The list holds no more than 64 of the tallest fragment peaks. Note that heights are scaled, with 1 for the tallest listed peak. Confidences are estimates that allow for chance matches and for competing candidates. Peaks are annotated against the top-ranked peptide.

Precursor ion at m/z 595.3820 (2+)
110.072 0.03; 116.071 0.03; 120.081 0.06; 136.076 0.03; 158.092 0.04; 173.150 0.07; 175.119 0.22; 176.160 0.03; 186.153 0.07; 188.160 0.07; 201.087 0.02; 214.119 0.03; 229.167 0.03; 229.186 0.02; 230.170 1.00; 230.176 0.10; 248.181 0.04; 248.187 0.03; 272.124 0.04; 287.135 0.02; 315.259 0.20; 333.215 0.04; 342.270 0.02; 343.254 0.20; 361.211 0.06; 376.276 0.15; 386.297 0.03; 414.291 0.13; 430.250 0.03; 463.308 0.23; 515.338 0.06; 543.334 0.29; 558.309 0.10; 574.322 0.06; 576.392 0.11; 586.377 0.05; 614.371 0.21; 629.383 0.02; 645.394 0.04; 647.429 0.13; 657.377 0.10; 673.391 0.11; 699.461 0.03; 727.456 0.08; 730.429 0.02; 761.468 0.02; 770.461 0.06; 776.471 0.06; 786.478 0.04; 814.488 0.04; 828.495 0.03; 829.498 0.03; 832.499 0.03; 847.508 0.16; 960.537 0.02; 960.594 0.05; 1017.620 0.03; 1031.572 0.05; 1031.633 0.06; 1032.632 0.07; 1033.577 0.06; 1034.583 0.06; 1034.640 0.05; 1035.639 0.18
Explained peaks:
* 230.170 = cleaved tag
* 272.124 = int AEA
* 315.259 = a1
* 343.254 = b1
* 376.276 = y1
* 386.297 = a2
* 414.291 = b2
* 463.308 = y2
* 515.338 = a3
* 543.334 = b3
* 576.392 = y3
* 586.377 = parent-H2O²⁺
* 614.371 = b4
* 647.429 = y4
* 699.461 = a5
* 727.456 = b5
* 776.471 = y5
* 814.488 = b6
* 829.498 = y6-H2O
* 847.508 = y6
Peptide candidates:
1. (+229.16)-IAEALSK(+229.16) (99%)
Formula: C48[13C]8H98N10[15N]2O15
Calculated monoisotopic mass: 1188.7484 Da
Explained intensity: 58%
Cleavages seen: 6 of 6
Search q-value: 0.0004
From protein: DNA replication licensing factor MCM5 (MCM5, P33992)
Residues: 619-625
Observed mass: 1188.749 Da
Likely interfering peptide: (+229.16)-MVGGVLVER, 2+, precursor 594.85. Ions: y1 175.119, b4 574.322, b5 673.391, b6 786.478, y8 828.495

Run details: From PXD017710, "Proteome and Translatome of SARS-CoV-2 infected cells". Sampled organism(s): Homo sapiens. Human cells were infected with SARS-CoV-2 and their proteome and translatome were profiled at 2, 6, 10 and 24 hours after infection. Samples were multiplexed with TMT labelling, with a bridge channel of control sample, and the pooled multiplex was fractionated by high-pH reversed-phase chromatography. The sample: run type: fraction series; material: cells; fraction: 5. Protein digestion was performed with trypsin. These are HCD spectra acquired on Q Exactive HF.